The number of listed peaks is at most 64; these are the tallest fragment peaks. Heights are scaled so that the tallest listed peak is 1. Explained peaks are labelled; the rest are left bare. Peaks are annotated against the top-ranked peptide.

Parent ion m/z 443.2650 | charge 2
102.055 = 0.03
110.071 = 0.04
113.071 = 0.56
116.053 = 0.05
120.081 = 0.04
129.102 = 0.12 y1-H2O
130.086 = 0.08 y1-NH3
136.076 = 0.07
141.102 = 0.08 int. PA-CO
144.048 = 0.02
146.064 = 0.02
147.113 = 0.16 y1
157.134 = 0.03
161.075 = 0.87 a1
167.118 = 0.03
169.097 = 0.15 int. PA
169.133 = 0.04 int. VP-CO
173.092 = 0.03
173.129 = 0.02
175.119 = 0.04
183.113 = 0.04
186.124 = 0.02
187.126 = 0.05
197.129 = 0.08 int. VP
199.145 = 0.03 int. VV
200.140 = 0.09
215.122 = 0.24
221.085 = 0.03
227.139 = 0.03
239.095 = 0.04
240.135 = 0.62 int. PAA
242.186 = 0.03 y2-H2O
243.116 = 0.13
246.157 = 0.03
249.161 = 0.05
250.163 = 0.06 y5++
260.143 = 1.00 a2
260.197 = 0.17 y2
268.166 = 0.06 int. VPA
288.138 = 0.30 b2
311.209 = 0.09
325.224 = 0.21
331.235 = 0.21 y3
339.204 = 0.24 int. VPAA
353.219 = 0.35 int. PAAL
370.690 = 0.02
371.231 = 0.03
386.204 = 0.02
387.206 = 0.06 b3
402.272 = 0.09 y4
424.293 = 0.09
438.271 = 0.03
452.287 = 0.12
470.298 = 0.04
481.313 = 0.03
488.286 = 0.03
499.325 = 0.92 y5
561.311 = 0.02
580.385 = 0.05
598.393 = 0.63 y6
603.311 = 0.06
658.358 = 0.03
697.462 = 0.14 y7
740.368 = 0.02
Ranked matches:
1) [Carbamidomethyl]-MVVPAALK: probable
Modified residues: carbamidomethylation on the N-terminus | Formula: C40H72N10O10S | Theoretical neutral mass: 884.5154 Da | Intensity explained: 71% | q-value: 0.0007

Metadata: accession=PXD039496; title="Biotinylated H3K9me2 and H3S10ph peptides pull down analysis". The sample is from Mus musculus. Conditions of this sample: strain: EGFP-SSC cell line; material: spermatogonial stem cell lysate; time: 48 h differentiation co-culture; extract: biotin-streptavidin peptide pull-down, on-bead digest. The protein sample was treated with trypsin for digestion. Recorded on Orbitrap Fusion Lumos. Peaks come from MaxQuant's processed lists, in which most multiply charged fragments are given as 1+.